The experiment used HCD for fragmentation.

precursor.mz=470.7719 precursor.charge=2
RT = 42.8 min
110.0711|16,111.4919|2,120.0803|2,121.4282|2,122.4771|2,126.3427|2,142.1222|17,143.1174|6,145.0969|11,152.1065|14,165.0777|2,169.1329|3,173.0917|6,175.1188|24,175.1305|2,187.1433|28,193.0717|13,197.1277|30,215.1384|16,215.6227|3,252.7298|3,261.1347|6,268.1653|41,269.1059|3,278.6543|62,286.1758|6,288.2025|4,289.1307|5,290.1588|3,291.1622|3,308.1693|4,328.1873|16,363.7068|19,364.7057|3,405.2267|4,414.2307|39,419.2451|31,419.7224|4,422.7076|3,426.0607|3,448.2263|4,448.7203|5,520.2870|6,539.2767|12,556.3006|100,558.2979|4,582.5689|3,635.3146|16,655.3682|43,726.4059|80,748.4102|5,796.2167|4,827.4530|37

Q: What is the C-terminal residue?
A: That is arginine (R).

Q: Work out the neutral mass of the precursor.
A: The expression (m/z − 1.00728) × 2 evaluates to 939.529 Da.

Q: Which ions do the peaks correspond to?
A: 556.3006 (y_4); 726.4059 (y_6); 278.6543 (y_4^2); 655.3682 (y_5); 268.1653 (b_3-H2O); 414.2307 (y_7^2); 827.4530 (y_7); 419.2451 (y_3); 197.1277 (b_2-H2O); 187.1433 (a_2); 175.1188 (y_1); 363.7068 (y_6^2); 215.1384 (b_2); 328.1873 (y_5^2); 110.0711 (Imm-H); 539.2767 (y_4-NH3); 145.0969 (internal TA-CO); 286.1758 (b_3); 173.0917 (internal TA); 748.4102 (b_7-H2O); 308.1693 (internal AVH); 405.2267 (y_7-H2O^2); 288.2025 (y_2); 269.1059 (internal HM)

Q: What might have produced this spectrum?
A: LTAVHMIR (confidence 0.99)

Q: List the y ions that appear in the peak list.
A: y1, y2, y3, y4, y5, y6 and y7.

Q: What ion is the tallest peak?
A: m/z 556.3006: y_4, the last 4 residues (HMIR), charge 1+.

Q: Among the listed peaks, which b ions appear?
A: b2 and b3.